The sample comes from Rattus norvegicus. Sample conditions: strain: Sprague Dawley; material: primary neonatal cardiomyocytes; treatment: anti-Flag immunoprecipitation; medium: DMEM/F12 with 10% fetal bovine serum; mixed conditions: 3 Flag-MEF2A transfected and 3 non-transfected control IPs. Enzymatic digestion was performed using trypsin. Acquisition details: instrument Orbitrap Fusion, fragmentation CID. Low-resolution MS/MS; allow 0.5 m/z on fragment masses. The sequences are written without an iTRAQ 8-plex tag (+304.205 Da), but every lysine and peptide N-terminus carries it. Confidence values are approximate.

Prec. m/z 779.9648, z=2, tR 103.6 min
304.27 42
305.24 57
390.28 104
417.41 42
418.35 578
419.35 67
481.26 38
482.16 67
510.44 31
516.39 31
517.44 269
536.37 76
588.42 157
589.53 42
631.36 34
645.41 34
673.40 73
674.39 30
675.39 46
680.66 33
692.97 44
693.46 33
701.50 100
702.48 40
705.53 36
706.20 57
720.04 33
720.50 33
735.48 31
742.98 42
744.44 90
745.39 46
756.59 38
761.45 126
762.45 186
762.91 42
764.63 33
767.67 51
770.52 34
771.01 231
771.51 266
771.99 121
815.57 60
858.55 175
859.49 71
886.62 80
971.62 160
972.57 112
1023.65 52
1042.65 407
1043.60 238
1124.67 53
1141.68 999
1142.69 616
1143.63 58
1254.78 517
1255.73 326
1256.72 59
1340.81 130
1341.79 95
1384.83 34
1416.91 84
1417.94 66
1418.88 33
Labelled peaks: 536.37: y4, 673.40: y5 +H, 744.44: y6 +A, 858.55: y7 +N, 971.62: y8 +L, 1042.65: y9 +A, 1141.68: y10 +V, 418.35: b1 +I, 517.44: b2 +V, 588.42: b3 +A, 701.50: b4 +L, 815.57: b5 +N, 886.62: b6 +A, 1023.65: b7 +H, 1384.83: b10 +TFL, 1254.78: b9-NH3, 390.28: a1, 771.01: parent-H2O^2, 419.35: b1 iso1, 589.53: b3 iso1, 674.39: y5 iso1, 702.48: b4 iso1, 745.39: y6 iso1, 859.49: y7 iso1, 972.57: y8 iso1, 1043.60: y9 iso1, 1142.69: y10 iso1, 1255.73: b9-NH3 iso1
ID: IVALNAHTFLR [0.99]
PTMs: only the fixed ones
Molecular formula: C65[13C]7H119N20[15N]O17
Precursor mass error: -9.5 ppm
Explained intensity: 72%
Cleavages seen: 8 of 10
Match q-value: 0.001
Precursor neutral mass: 1557.915 Da
Stretches of unproven order: T8-L10